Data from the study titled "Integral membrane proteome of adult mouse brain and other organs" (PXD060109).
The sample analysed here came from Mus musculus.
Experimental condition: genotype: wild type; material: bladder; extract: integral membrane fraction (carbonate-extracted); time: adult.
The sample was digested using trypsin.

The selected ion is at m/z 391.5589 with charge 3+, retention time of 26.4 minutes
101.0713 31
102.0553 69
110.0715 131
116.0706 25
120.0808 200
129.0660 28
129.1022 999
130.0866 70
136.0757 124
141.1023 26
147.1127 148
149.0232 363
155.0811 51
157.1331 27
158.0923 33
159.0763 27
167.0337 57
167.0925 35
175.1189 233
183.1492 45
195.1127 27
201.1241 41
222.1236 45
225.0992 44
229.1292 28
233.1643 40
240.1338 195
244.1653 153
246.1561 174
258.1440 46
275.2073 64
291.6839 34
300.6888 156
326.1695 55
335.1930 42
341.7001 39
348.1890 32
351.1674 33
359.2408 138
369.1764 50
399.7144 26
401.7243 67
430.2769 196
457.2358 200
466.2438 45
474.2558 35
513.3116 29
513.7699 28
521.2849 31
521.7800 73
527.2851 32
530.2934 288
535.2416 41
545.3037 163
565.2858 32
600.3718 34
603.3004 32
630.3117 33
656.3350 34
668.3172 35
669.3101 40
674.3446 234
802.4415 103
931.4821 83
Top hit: LKEKEDALAR
Probability correct: 99%
Molecular formula: C50H89N15O17; Calculated mass: 1171.6561 Da; Share of listed intensity explained: 36%; Cleavages seen: 9 of 9; Protein: DnaJ homolog subfamily C member 1 (Dnajc1, Q61712); Neutral mass: 1171.655 Da
Labelled peaks: 102.0553 -> immonium E, 158.0923 -> y1-NH3, 175.1189 -> y1, 229.1292 -> y2-NH3, 246.1561 -> y2, 359.2408 -> y3, 401.7243 -> y7++, 430.2769 -> y4, 457.2358 -> y8-H2O++, 466.2438 -> y8++, 521.2849 -> y9-H2O++, 521.7800 -> y9-NH3++, 530.2934 -> y9++, 545.3037 -> y5, 656.3350 -> y6-H2O, 674.3446 -> y6, 802.4415 -> y7, 931.4821 -> y8